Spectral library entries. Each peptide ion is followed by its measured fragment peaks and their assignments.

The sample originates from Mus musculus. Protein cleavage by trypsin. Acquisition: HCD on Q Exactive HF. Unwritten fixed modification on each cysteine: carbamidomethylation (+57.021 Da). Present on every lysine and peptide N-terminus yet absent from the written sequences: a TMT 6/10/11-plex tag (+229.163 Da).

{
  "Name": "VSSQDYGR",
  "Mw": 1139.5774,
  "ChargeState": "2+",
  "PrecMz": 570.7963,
  "mz_values": [1065.62, 985.47, 983.46, 982.46, 946.97, 812.35, 746.39, 725.32, 671.36, 665.29, 655.98, 631.36, 630.16, 603.37, 603.17, 598.17, 597.16, 551.80, 545.15, 543.37, 543.15, 529.15, 523.26, 522.75, 520.33, 513.16, 511.16, 510.23, 503.30, 479.13, 472.30, 471.31, 453.91, 448.09, 446.10, 444.30, 434.11, 418.16, 416.27, 405.09, 398.26, 398.16, 395.20, 394.94, 391.11, 388.24, 378.18, 376.28, 367.92, 367.23, 361.18, 360.24, 359.21, 359.20, 359.11, 358.23, 358.21, 331.22, 331.13, 329.24, 317.20, 301.43, 301.42, 301.24, 301.21, 273.21, 266.69, 254.15, 251.10, 248.94, 248.19, 248.18, 232.14, 230.18, 230.17, 230.16, 229.17, 221.09, 220.15, 215.11, 213.16, 213.15, 212.14, 188.16, 186.15, 185.17, 181.06, 176.16, 175.16, 175.12, 173.15, 173.09, 172.54, 172.11, 158.14, 158.09, 157.10, 153.11, 142.10, 136.08],
  "intensity_values": [1, 6, 6, 2, 1, 5, 23, 2, 1, 1, 1, 4, 2, 2, 1, 1, 1, 1, 34, 8, 11, 2, 1, 1, 1, 7, 3, 1, 5, 2, 69, 10, 1, 4, 1, 29, 2, 5, 6, 1, 2, 2, 41, 1, 2, 4, 7, 6, 1, 4, 1, 1, 100, 2, 1, 1, 1, 17, 1, 10, 1, 3, 6, 10, 13, 9, 1, 4, 4, 2, 2, 16, 2, 7, 80, 1, 3, 2, 1, 9, 4, 26, 2, 6, 5, 2, 1, 4, 1, 23, 4, 1, 1, 2, 1, 11, 5, 2, 1, 22],
  "label": ["", "", "", "", "", "y7", "b5", "y6", "", "", "", "b4", "", "a4", "", "", "", "", "", "", "", "", "", "", "", "", "", "y4", "b3", "", "", "", "", "", "", "", "", "internal SSQD", "b2", "", "b2-H2O", "", "y3", "", "", "", "y3-NH3", "", "", "", "", "", "", "", "", "", "", "", "internal SQD", "b1", "", "", "", "a1", "", "", "", "", "", "", "", "", "y2", "", "whole tag", "", "", "", "", "y2-NH3", "", "", "", "", "", "", "", "", "", "y1", "", "", "", "", "", "y1-NH3", "", "", "", "imm Y"]
}
P(correct): 99%